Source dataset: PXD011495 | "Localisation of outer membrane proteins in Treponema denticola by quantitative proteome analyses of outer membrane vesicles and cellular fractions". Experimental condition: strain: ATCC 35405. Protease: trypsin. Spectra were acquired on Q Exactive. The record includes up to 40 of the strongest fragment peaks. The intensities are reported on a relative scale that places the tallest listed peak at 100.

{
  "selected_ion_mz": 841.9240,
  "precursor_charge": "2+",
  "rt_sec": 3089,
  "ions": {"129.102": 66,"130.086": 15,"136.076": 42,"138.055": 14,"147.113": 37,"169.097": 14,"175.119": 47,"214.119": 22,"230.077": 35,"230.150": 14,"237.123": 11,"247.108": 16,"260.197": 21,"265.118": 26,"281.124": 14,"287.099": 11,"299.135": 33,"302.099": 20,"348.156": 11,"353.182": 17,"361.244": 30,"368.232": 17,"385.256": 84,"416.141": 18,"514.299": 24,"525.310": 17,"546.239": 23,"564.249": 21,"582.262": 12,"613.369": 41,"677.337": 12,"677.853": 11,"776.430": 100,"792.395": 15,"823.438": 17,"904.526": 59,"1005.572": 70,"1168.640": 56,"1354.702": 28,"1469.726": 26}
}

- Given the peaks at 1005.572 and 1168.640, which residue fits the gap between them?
  The peaks are 163.068 apart, matching tyrosine (Y) with residue mass 163.063.

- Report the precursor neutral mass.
  The m/z less the proton mass (1.00728), all multiplied by 2, is 1681.833 Da.

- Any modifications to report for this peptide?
  No, none to report.

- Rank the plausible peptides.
  VNDGEYTKYVEPIR [99%]

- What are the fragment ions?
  {"y_6": 776.43, "y_3": 385.26, "y_8": 1005.57, "y_7": 904.53, "y_9": 1168.64, "y_1": 175.12, "imm Y": 136.08, "y_5": 613.37, "int(ND)": 230.08, "y_11": 1354.70, "y_12": 1469.73, "int(YT)": 265.12, "y_4": 514.30, "b_2": 214.12, "int(DGE)": 302.10, "int(NDGE)": 416.14, "y_3-NH3": 368.23, "int(YT-H2O)": 247.11, "y_13(2+)": 792.40, "int(TK)": 230.15, "int(NDG)": 287.10, "int(YT-CO)": 237.12, "y_11(2+)": 677.85}

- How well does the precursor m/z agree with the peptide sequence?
  +1.4 ppm, based on a calculated m/z of 841.9229.

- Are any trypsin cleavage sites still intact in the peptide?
  1, after K8.

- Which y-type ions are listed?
  y1, y3, y4, y5, y6, y7, y8, y9, y11, y12 and y13.